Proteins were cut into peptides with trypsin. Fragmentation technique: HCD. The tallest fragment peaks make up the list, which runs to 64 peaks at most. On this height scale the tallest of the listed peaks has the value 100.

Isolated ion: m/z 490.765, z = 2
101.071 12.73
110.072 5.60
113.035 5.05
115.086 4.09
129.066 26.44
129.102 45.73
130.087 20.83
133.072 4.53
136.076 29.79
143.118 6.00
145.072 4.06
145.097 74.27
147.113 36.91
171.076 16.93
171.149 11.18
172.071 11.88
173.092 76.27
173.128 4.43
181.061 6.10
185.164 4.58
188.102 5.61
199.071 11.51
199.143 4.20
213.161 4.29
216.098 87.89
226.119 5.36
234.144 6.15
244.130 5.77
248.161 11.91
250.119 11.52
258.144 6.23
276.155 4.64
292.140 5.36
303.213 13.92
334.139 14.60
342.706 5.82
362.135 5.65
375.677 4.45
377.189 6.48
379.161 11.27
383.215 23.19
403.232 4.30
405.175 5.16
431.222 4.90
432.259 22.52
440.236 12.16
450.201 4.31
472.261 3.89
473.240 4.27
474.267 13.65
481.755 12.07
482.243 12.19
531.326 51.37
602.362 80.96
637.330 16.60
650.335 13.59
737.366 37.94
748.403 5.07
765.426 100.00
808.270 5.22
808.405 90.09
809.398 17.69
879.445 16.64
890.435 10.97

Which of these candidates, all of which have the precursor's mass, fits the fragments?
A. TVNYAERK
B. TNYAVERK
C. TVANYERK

TNYAVERK, choice B. Match counts for b and y ions: 4 for A, 11 for B and 4 for C.

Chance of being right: 0.99
Peak annotations:
- 129.102: y_1-18
- 130.087: y_1-17
- 136.076: immonium Y
- 147.113: y_1
- 188.102: a_2
- 199.071: b_2-17
- 216.098: b_2
- 303.213: y_2
- 362.135: b_3-17
- 379.161: b_3
- 383.215: y_6^2
- 432.259: y_3
- 440.236: y_7^2
- 450.201: b_4
- 481.755: precursor-18^2
- 482.243: precursor-17^2
- 531.326: y_4
- 602.362: y_5
- 748.403: y_6-17
- 765.426: y_6